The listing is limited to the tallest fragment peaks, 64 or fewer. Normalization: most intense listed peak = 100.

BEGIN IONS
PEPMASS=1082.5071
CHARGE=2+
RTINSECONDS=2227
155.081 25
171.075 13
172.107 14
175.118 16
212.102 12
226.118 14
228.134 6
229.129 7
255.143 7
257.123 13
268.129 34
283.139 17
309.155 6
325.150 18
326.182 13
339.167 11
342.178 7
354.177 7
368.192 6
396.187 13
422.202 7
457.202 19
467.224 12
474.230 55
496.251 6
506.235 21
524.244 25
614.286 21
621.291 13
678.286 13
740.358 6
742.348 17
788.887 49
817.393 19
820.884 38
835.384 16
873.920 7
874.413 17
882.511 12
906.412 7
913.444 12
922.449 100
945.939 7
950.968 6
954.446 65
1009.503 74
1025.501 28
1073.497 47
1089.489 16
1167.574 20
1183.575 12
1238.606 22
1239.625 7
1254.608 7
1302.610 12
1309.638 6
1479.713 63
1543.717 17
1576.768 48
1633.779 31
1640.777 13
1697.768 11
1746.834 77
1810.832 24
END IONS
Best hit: GAAGPP(ox)GPP(ox)GAAGTPGLQGM(ox)P(ox)GER (35%)
Fragment annotation: a3 = 172.107, y1 = 175.118, int. AGP = 226.118, a4 = 229.129, b4 = 257.123, int. GPP(ox) = 268.129, int. GPP(ox)G = 325.150, a5 = 326.182, int. AGPP(ox) = 339.167, b5 = 354.177, y4-NH3 = 457.202, b6 = 467.224, y4 = 474.230, a7 = 496.251, b7-H2O = 506.235, b7 = 524.244, y6-CH4SO = 614.286, b8 = 621.291, y6 = 678.286, y7-CH4SO = 742.348, y17-CH4SO^2+ = 788.887, y17^2+ = 820.884, y20-CH4SO^2+ = 922.449, y20-NH3^2+ = 945.939, y20^2+ = 954.446, y10-CH4SO = 1009.503, y10 = 1073.497, y12-CH4SO = 1167.574, y13-CH4SO = 1238.606, y13 = 1302.610, y14-CH4SO = 1309.638, y16-CH4SO = 1479.713, y16 = 1543.717, y17-CH4SO = 1576.768, y18-CH4SO = 1633.779, y17 = 1640.777, y18 = 1697.768, y19-CH4SO = 1746.834, y19 = 1810.832

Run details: Source species: Homo sapiens. The proteins were cleaved with trypsin. Measured on LTQ Orbitrap Velos.